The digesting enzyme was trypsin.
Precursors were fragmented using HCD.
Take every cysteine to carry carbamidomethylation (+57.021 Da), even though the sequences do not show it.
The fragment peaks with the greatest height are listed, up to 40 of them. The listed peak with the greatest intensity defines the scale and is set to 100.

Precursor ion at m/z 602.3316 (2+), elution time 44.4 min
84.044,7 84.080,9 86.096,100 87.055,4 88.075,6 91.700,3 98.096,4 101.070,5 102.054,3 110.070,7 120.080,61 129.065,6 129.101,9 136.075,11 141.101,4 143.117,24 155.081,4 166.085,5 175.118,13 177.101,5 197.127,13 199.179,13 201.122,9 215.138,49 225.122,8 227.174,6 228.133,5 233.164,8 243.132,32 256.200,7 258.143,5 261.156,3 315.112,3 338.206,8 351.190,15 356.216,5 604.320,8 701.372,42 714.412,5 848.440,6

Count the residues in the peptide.
10 amino acid residues.

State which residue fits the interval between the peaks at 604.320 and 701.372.
A gap of 97.052 fits proline (P), residue mass 97.053.

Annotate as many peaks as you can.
{"y1 +R": 175.118, "y5": 604.320, "y6 +P": 701.372, "y6^2+": 351.190, "y7 +F": 848.440, "b2 +EI": 243.132, "b3 +L": 356.216, "b2-18": 225.122, "b3-18": 338.206, "a1": 102.054, "a2": 215.138, "internal PG": 155.081, "internal IL-28": 199.179, "internal IL": 227.174, "internal LF-28": 233.164, "internal LF": 261.156, "internal PGC": 315.112, "Imm-E-18": 84.044, "Imm-L/I": 86.096, "Imm-F": 120.080}

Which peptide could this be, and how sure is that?
#1 EILFPGCVLR (firm, 99%)

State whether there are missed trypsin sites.
Count: 0.

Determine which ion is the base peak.
The signal at m/z 86.096 is annotated Imm-L/I: the immonium ion of leucine or isoleucine.